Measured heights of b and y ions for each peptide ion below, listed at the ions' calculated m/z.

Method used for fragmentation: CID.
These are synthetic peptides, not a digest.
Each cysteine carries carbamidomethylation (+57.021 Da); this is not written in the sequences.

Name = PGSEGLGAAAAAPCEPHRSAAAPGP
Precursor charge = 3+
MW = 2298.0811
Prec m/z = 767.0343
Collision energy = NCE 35
{242.114, 1} b3
{270.145, 11} y3
{341.182, 2} y4
{371.156, 2} b4
{412.219, 1} y5
{428.178, 1} b5
{432.228, 1} y9^2
{480.754, 2} y10^2
{483.256, 1} y6
{541.262, 5} b6
{545.275, 1} y11^2
{570.288, 2} y7
{598.283, 1} b7
{625.291, 1} y12^2
{669.320, 3} b8
{673.817, 6} y13^2
{709.336, 8} y14^2
{726.389, 4} y8
{740.357, 6} b9
{744.854, 9} y15^2
{780.373, 2} y16^2
{787.357, 1} b17^2
{811.394, 3} b10
{815.891, 4} y17^2
{851.410, 2} y18^2
{863.448, 1} y9
{865.407, 1} b18^2
{879.921, 8} y19^2
{882.432, 3} b11
{908.923, 1} b19^2
{936.463, 2} y20^2
{944.442, 4} b20^2
{953.469, 5} b12
{960.501, 3} y10
{964.973, 3} y21^2
{1015.479, 100} b22^2
{1029.495, 2} y22^2
{1050.521, 1} b13
{1064.005, 1} b23^2
{1089.544, 1} y11
{1101.521, 2} y24^2
{1210.552, 1} b14
{1249.574, 1} y12
{1339.595, 1} b15
{1346.627, 2} y13
{1417.664, 1} y14
{1436.647, 1} b16
{1559.738, 1} y16

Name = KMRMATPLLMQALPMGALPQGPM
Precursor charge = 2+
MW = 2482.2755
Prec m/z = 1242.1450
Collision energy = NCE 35
{416.244, 1} b3
{432.191, 1} y4
{529.244, 52} y5
{547.284, 1} b4
{618.321, 3} b5
{642.328, 10} y6
{719.369, 5} b6
{743.409, 1} b13^2
{770.387, 2} y8
{857.455, 1} b15^2
{885.966, 1} b16^2
{901.427, 4} y9
{921.485, 4} b17^2
{929.506, 7} b8
{978.027, 10} b18^2
{998.480, 77} y10
{1026.553, 3} b19^2
{1042.590, 14} b9
{1090.582, 15} b20^2
{1111.564, 14} y11
{1112.577, 5} y21^2
{1119.093, 16} b21^2
{1167.620, 3} b22^2
{1173.630, 14} b10
{1178.098, 6} y22^2
{1182.601, 3} y12
{1301.689, 11} b11
{1310.660, 3} y13
{1372.726, 14} b12
{1441.700, 6} y14
{1485.810, 100} b13
{1554.784, 1} y15
{1582.863, 3} b14
{1713.903, 9} b15
{1764.921, 7} y17
{1770.925, 2} b16
{1841.962, 10} b17
{1865.969, 1} y18
{1937.006, 3} y19
{1955.046, 67} b18

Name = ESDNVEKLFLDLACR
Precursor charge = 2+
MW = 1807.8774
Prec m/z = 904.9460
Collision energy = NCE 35
{332.109, 1} b3
{335.150, 6} y2
{406.187, 11} y3
{446.152, 3} b4
{447.729, 1} y7^2
{458.225, 1} b8^2
{504.271, 1} y8^2
{519.271, 87} y4
{545.220, 8} b5
{568.318, 6} y9^2
{588.301, 1} b10^2
{632.840, 3} y10^2
{634.298, 36} y5
{645.814, 1} b11^2
{674.263, 7} b6
{682.374, 4} y11^2
{702.356, 1} b12^2
{737.875, 1} b13^2
{739.395, 57} y12^2
{747.382, 45} y6
{796.909, 16} y13^2
{802.358, 5} b7
{840.425, 25} y14^2
{894.450, 82} y7
{915.442, 12} b8
{1007.534, 100} y8
{1062.510, 13} b9
{1135.629, 57} y9
{1175.594, 9} b10
{1264.672, 60} y10
{1290.621, 35} b11
{1363.740, 6} y11
{1403.705, 4} b12
{1474.742, 3} b13
{1477.783, 1} y12
{1592.810, 1} y13
{1634.773, 2} b14
{1679.842, 1} y14

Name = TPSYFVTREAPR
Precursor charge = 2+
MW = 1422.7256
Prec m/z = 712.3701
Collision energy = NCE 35
{272.172, 20} y2
{286.140, 6} b3
{343.209, 100} y3
{365.204, 1} y6^2
{414.738, 4} y7^2
{449.203, 7} b4
{472.251, 26} y4
{488.272, 6} y8^2
{541.269, 5} b9^2
{569.804, 11} y9^2
{576.788, 10} b10^2
{596.271, 18} b5
{613.320, 41} y10^2
{625.314, 13} b11^2
{628.353, 8} y5
{661.846, 26} y11^2
{695.340, 53} b6
{729.400, 8} y6
{796.388, 8} b7
{828.469, 10} y7
{952.489, 14} b8
{975.537, 6} y8
{1081.531, 100} b9
{1138.600, 1} y9
{1152.568, 40} b10
{1225.632, 1} y10
{1249.621, 18} b11

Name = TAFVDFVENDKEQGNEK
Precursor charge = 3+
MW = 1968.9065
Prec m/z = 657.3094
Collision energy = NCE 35
{276.155, 1} y2
{288.143, 1} y5^2
{320.160, 6} b3
{390.198, 1} y3
{416.712, 1} y7^2
{419.229, 2} b4
{447.220, 1} y4
{474.225, 1} y8^2
{531.247, 1} y9^2
{534.256, 1} b5
{575.278, 1} y5
{595.768, 3} y10^2
{633.804, 1} b11^2
{645.302, 4} y11^2
{681.324, 1} b6
{698.325, 1} b12^2
{704.321, 1} y6
{718.836, 4} y12^2
{776.350, 28} y13^2
{780.393, 1} b7
{790.865, 1} b14^2
{825.884, 28} y14^2
{832.416, 1} y7
{847.886, 1} b15^2
{899.418, 100} y15^2
{909.435, 1} b8
{912.408, 1} b16^2
{934.937, 3} y16^2
{947.443, 1} y8
{1061.486, 1} y9
{1138.505, 1} b10
{1190.528, 1} y10
{1551.692, 1} y13

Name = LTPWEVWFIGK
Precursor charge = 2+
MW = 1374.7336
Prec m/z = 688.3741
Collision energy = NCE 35
{204.134, 1} y2
{215.139, 1} b2
{312.192, 1} b3
{317.218, 1} y3
{375.221, 1} y6^2
{464.287, 2} y4
{498.271, 1} b4
{532.782, 1} y8^2
{581.308, 100} y9^2
{627.314, 1} b5
{631.832, 1} y10^2
{650.366, 2} y5
{726.382, 1} b6
{749.434, 1} y6
{878.477, 2} y7
{912.461, 1} b7
{1059.530, 1} b8
{1064.556, 1} y8
{1161.609, 8} y9
{1172.614, 1} b9
{1229.635, 1} b10
{1262.657, 1} y10

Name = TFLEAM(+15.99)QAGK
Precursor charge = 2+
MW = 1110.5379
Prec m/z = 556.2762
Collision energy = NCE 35
{204.134, 8} y2
{249.123, 36} b2
{275.171, 6} y3
{275.636, 1} y5^2
{311.155, 1} y6^2
{362.207, 16} b3
{375.676, 1} y7^2
{403.230, 7} y4
{432.218, 40} y8^2
{491.250, 17} b4
{505.752, 6} y9^2
{550.265, 8} y5
{562.287, 1} b5
{621.302, 36} y6
{709.323, 4} b6
{750.345, 56} y7
{837.381, 4} b7
{863.429, 100} y8
{908.418, 17} b8
{965.440, 5} b9
{1010.498, 1} y9

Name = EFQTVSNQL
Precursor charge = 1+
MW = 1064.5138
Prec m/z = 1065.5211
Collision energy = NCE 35
{374.203, 2} y3
{405.177, 6} b3
{461.235, 9} y4
{506.225, 3} b4
{560.304, 16} y5
{605.293, 43} b5
{661.352, 20} y6
{692.325, 10} b6
{789.410, 25} y7
{806.368, 16} b7
{934.427, 100} b8
{936.479, 1} y8

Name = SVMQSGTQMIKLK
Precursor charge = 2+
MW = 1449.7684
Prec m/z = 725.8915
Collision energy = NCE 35
{260.197, 12} y2
{318.148, 3} b3
{388.292, 12} y3
{431.265, 1} y7^2
{446.207, 2} b4
{501.376, 8} y4
{503.292, 2} y9^2
{533.239, 5} b5
{567.321, 17} y10^2
{590.260, 2} b6
{596.297, 6} b11^2
{632.841, 100} y11^2
{652.839, 5} b12^2
{682.375, 13} y12^2
{691.308, 5} b7
{760.475, 8} y6
{819.367, 3} b8
{861.523, 8} y7
{918.544, 28} y8
{950.407, 5} b9
{1005.576, 52} y9
{1063.491, 10} b10
{1133.635, 13} y10
{1191.586, 3} b11
{1264.675, 9} y11
{1304.670, 15} b12
{1363.744, 1} y12

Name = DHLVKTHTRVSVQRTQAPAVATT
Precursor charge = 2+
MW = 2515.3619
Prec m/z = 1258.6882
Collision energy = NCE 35
{366.177, 1} b3
{391.219, 1} y4
{462.256, 1} y5
{465.246, 1} b4
{559.309, 1} y6
{572.309, 1} y11^2
{593.341, 1} b5
{630.346, 1} y7
{694.388, 1} b6
{758.404, 1} y8
{792.944, 1} y15^2
{829.466, 1} b14^2
{831.447, 1} b7
{843.468, 1} y16^2
{859.452, 1} y9
{879.990, 1} b15^2
{911.998, 1} y17^2
{932.495, 1} b8
{944.019, 2} b16^2
{962.522, 3} y18^2
{979.538, 2} b17^2
{1015.553, 1} y10
{1026.569, 1} y19^2
{1028.064, 1} b18^2
{1063.583, 1} b19^2
{1076.103, 1} y20^2
{1088.596, 1} b9
{1132.645, 3} y21^2
{1143.612, 1} y11
{1148.635, 2} b21^2
{1187.664, 1} b10
{1199.159, 3} b22^2
{1201.175, 100} y22^2
{1242.680, 1} y12
{1274.696, 1} b11
{1329.712, 2} y13
{1373.765, 1} b12
{1428.781, 1} y14
{1501.823, 1} b13
{1584.882, 1} y15
{1657.924, 1} b14
{1685.929, 1} y16
{1758.972, 1} b15
{1822.988, 1} y17
{1887.031, 1} b16
{1924.036, 1} y18

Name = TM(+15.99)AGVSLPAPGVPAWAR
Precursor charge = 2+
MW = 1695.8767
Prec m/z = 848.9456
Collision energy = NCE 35
{246.156, 1} y2
{249.090, 1} b2
{320.127, 1} b3
{377.149, 1} b4
{427.238, 1} y8^2
{432.235, 2} y3
{476.217, 6} b5
{503.272, 1} y4
{511.283, 1} y10^2
{563.249, 2} b6
{600.325, 30} y5
{611.341, 1} y12^2
{676.333, 27} b7
{689.385, 1} y14^2
{699.394, 1} y6
{724.904, 4} y15^2
{756.415, 1} y7
{773.386, 1} b8
{798.422, 2} y16^2
{844.423, 1} b9
{853.468, 2} y8
{924.505, 2} y9
{941.476, 1} b10
{998.498, 1} b11
{1021.558, 100} y10
{1097.566, 17} b12
{1134.642, 8} y11
{1194.619, 1} b13
{1221.674, 16} y12
{1265.656, 1} b14
{1320.742, 1} y13
{1377.764, 1} y14
{1448.801, 2} y15
{1451.735, 1} b15
{1522.772, 2} b16

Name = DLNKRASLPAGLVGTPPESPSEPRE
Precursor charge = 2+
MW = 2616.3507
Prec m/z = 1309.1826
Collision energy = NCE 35
{401.214, 10} y3
{471.256, 1} b4
{530.257, 1} y4
{617.289, 1} y5
{627.357, 1} b5
{668.391, 1} b13^2
{691.333, 1} y13^2
{698.394, 1} b6
{714.342, 3} y6
{747.425, 1} b15^2
{776.386, 1} y15^2
{785.426, 1} b7
{801.374, 24} y7
{844.478, 1} b17^2
{860.431, 1} y17^2
{898.510, 3} b8
{930.416, 1} y8
{952.515, 1} b19^2
{960.489, 1} y19^2
{995.563, 1} b9
{1001.042, 1} b20^2
{1027.469, 2} y9
{1044.558, 1} b21^2
{1066.600, 1} b10
{1074.058, 6} y21^2
{1123.622, 1} b11
{1124.522, 18} y10
{1138.106, 5} y22^2
{1157.605, 1} b23^2
{1195.127, 3} y23^2
{1225.570, 3} y11
{1235.656, 13} b24^2
{1236.706, 5} b12
{1251.669, 100} y24^2
{1282.591, 6} y12